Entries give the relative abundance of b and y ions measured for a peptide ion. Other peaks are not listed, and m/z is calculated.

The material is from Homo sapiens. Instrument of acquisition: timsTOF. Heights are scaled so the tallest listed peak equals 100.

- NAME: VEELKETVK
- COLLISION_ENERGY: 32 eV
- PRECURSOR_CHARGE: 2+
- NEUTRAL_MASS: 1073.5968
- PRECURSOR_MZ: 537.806
mass/charge,Height,Ion
476.271,49,y4
599.340,81,b5
604.366,57,y5
717.451,31,y6
728.383,78,b6
829.430,100,b7
846.493,57,y7
975.536,38,y8
$$$$

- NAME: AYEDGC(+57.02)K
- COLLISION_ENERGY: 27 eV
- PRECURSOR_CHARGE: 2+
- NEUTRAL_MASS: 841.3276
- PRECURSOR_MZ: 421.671
mass/charge,Height,Ion
307.143,31,y2
364.165,75,y3
479.177,17,b4
479.192,70,y4
608.234,100,y5
771.298,33,y6
$$$$

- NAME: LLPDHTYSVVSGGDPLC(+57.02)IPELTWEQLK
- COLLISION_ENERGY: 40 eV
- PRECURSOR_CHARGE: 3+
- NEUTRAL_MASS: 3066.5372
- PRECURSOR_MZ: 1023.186
mass/charge,Height,Ion
517.298,16,y4
563.301,47,b10++
572.306,53,y9++
628.848,49,y10++
635.327,97,b12++
703.377,56,y5
708.863,84,y11++
721.352,47,b14++
804.425,35,y6
813.932,54,y13++
871.445,72,y14++
906.435,76,b17++
917.509,92,y7
927.457,32,b8
962.977,43,b18++
971.983,77,y17++
1011.504,46,b19++
1021.517,9,y18++
1026.526,53,b9
1076.025,59,b20++
1114.567,16,y20++
1132.567,20,b21++
1143.604,100,y9
1212.626,52,b11
1256.688,69,y10
1416.719,53,y11
1441.696,34,b14
$$$$

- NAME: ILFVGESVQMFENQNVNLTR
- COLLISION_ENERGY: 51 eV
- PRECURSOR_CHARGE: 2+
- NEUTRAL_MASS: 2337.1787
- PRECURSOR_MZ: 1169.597
mass/charge,Height,Ion
389.251,96,y3
473.312,100,b4
530.334,74,b5
659.376,61,b6
716.405,38,y6
746.408,60,b7
845.477,47,b8
973.535,43,b9
1104.576,16,b10
1234.617,45,y10
1365.658,33,y11
1494.730,81,b13
$$$$

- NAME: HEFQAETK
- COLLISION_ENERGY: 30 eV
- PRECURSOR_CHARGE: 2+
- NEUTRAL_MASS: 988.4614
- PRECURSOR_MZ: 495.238
mass/charge,Height,Ion
248.160,100,y2
377.203,21,y3
414.177,33,b3
448.240,29,y4
542.236,34,b4
576.299,16,y5
613.273,48,b5
723.367,27,y6
742.315,50,b6
843.363,26,b7
852.410,66,y7
$$$$

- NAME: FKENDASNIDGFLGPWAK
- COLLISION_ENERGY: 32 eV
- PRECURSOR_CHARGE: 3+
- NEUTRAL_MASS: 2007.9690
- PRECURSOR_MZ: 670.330
mass/charge,Height,Ion
404.229,32,y3
453.701,55,b8++
501.282,33,y4
519.256,6,b4
558.303,100,y5
567.757,49,b10++
634.283,34,b5
671.388,45,y6
705.320,25,b6
792.352,27,b7
818.456,17,y7
875.477,27,y8
906.395,37,b8
931.458,49,y17++
990.504,11,y9
1019.479,29,b9
1103.588,5,y10
1134.506,40,b10
1191.528,36,b11
1217.631,29,y11
1338.596,42,b12
$$$$

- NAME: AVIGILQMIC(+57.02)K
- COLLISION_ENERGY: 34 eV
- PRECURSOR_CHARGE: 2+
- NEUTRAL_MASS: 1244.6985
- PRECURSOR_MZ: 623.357
mass/charge,Height,Ion
284.197,15,b3
307.143,84,y2
341.218,36,b4
420.228,76,y3
551.268,29,y4
679.327,100,y5
792.411,39,y6
962.516,81,y8
1075.600,98,y9
$$$$

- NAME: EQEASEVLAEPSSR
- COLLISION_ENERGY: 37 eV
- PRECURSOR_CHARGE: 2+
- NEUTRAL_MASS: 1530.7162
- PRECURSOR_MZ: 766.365
mass/charge,Height,Ion
349.183,89,y3
446.236,38,y4
575.278,44,y5
646.315,49,y6
674.263,100,b6
759.400,16,y7
858.468,72,y8
1074.543,8,y10
1086.495,28,b10
1145.580,28,y11
$$$$

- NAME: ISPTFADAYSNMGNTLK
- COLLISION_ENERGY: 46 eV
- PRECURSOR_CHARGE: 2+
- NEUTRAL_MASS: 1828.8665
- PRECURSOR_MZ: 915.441
mass/charge,Height,Ion
361.245,37,y3
399.224,44,b4
475.287,50,y4
532.309,100,y5
546.292,30,b5
617.329,31,b6
663.349,96,y6
732.356,6,b7
777.392,28,y7
803.393,44,b8
864.424,48,y8
1027.488,44,y9
1053.489,7,b10
1098.525,42,y10
1167.532,39,b11
1213.552,41,y11
1284.589,15,y12
1298.572,30,b12
1431.657,14,y13
1532.705,37,y14
$$$$